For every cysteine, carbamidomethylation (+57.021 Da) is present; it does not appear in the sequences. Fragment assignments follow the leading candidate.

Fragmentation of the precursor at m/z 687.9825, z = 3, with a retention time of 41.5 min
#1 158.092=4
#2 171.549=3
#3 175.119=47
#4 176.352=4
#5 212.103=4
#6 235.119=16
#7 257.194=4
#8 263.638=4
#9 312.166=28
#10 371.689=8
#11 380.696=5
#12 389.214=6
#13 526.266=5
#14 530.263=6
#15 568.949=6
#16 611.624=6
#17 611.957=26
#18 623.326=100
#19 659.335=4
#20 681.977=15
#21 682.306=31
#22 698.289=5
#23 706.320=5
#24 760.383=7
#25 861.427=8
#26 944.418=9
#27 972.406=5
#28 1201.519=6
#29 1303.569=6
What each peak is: 175.12 = y1 +R | 389.21 = y3 +VD | 526.27 = y4 +H | 263.64 = y4++ | 623.33 = y5 +P | 312.17 = y5++ | 760.38 = y6 +H | 380.70 = y6++ | 861.43 = y7 +T | 659.34 = y11++ | 611.62 = y15+++ | 972.41 = b8 | 1201.52 = b10 +TQ | 944.42 = b16++ | 158.09 = y1-NH3 | 371.69 = y6-H2O++ | 681.98 = precursor-H2O+++ | 682.31 = precursor-NH3+++ | 235.12 = internal-HP
Candidate: NDEDRDVQTQTHPHVDR
Assignment confidence: very strong
PTMs: none; Molecular formula: C82H128N30O33; Theoretical neutral mass: 2060.9260 Da; Precursor mass error: -0.2 ppm; Matched intensity: 82%; Bond coverage: 9 of 16; Source protein: Coatomer subunit delta (TRIADDRAFT_61957, B3SCF9); Location: 358-374; Precursor neutral mass: 2060.926 Da; Order not fixed by the main ion series: N1-D2, E3-D6, V7-Q8, T9-Q10, V15-D16

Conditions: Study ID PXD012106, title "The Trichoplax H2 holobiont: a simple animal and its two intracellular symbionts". Biological source: Trichoplax sp. H2. Conditions of this sample: material: whole animals. Proteins were proteolysed with trypsin. For these measurements the instrument was Q Exactive and fragmentation was done by HCD.